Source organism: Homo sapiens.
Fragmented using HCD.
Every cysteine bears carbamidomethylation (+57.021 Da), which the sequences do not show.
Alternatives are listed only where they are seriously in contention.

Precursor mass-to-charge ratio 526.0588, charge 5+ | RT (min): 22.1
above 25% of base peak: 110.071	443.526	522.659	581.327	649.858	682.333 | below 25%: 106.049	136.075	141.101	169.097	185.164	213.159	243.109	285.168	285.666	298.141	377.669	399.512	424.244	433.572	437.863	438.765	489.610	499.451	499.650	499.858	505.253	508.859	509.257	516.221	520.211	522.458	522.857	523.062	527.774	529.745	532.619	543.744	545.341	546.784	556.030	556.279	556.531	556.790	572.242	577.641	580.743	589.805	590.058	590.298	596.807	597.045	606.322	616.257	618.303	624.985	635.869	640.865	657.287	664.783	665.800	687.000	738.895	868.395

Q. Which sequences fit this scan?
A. RQRQPPLLGDHPAEYGGPHGGYHS
Assignment confidence: very high

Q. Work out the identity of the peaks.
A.
ion	m/z
y1	106.049
Imm-H	110.071
Imm-Y	136.075
int PA-CO	141.101
int PA	169.097
y2	243.109
b2	285.168
int PAE	298.141
y7 2+	377.669
b3-NH3	424.244
b11 3+	433.572
b7 2+	438.765
y13 3+	443.526
b13 3+	489.610
y10 2+	516.221
y5	520.211
precursor-H2O 5+	522.458
precursor-NH3 5+	522.659
precursor-NH3 5+ 13C	522.857
precursor-NH3 5+ 13C2	523.062
b14 3+	532.619
y11 2+	580.743
b10 2+	581.327
y12 2+	616.257
b17 3+	624.985
b11-H2O 2+	640.865
b11 2+	649.858
y6	657.287
y13 2+	664.783